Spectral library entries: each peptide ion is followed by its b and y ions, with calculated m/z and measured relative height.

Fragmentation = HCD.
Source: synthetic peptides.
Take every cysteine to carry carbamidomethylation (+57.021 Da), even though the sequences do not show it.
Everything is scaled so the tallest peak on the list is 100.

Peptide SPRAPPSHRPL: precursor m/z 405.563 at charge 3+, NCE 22
132.102 4 y1
206.619 6 b4²⁺
229.155 12 y2
255.145 100 b5²⁺
261.661 49 y4²⁺
303.672 26 b6²⁺
347.188 21 b7²⁺
353.703 7 y6²⁺
385.256 28 y3
402.230 17 y7²⁺
412.230 69 b4
437.748 5 y8²⁺
493.768 17 b9²⁺
509.283 14 b5
515.799 8 y9²⁺
522.315 77 y4
564.325 9 y10²⁺
609.347 81 y5
693.368 32 b7
706.399 55 y6

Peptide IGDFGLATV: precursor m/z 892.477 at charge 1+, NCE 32
171.113 11 b2
219.134 18 y2
286.140 45 b3
290.171 4 y3
433.208 14 b4
460.277 3 y5
490.230 100 b5
603.314 24 b6
607.345 3 y6
674.351 15 b7
775.398 6 b8

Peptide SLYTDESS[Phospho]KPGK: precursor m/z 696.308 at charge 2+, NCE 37
147.113 25 y1
201.123 89 b2
204.134 24 y2
301.187 100 y3
364.187 17 b3
429.282 19 y4
465.234 5 b4
596.250 6 y10²⁺
927.382 6 y8
1028.430 12 y9

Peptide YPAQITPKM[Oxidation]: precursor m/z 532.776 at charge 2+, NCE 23
166.053 100 y1
261.123 13 b2
332.160 4 b3
391.201 17 y3
451.244 43 y8²⁺
460.219 9 b4
492.249 17 y4
573.303 9 b5
605.333 13 y5
674.351 13 b6
733.391 9 y6
804.428 17 y7

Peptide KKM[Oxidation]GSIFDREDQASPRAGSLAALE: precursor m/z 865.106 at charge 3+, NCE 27
129.102 80 b2²⁺
148.060 80 y1
257.197 60 b2
261.145 100 y2
662.322 80 b11²⁺
835.926 60 y16²⁺
1095.543 60 y21²⁺
1096.050 80 b20²⁺
1131.568 40 b21²⁺
1167.087 100 b22²⁺
1169.061 80 y22²⁺

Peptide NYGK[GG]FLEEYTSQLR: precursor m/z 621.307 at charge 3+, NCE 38
175.119 31 y1
278.114 14 b2
288.203 12 y2
416.262 12 y3
503.294 80 y4
604.341 100 y5
767.405 67 y6
896.447 46 y7
1025.490 40 y8
1138.574 20 y9
1285.642 17 y10

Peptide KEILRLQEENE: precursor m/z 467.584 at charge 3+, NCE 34
148.060 100 y1
258.145 13 b2
262.103 6 y2
320.711 20 b5²⁺
371.229 15 b3
377.253 16 b6²⁺
441.282 31 b7²⁺
484.313 4 b4
505.803 46 b8²⁺
570.325 29 b9²⁺
627.346 18 b10²⁺
640.414 9 b5
881.557 5 b7
1010.599 4 b8
1139.642 3 b9

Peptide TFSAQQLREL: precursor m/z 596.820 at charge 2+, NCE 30
132.102 3 y1
249.123 35 b2
336.155 11 b3
393.727 3 y6²⁺
407.193 2 b4
417.246 16 y3
466.751 2 b8²⁺
472.762 2 y8²⁺
530.330 16 y4
531.272 2 b9²⁺
535.251 1 b5
546.296 3 y9²⁺
658.388 23 y5
786.447 26 y6
857.484 23 y7
932.495 4 b8
944.516 100 y8
1061.537 2 b9
1091.584 2 y9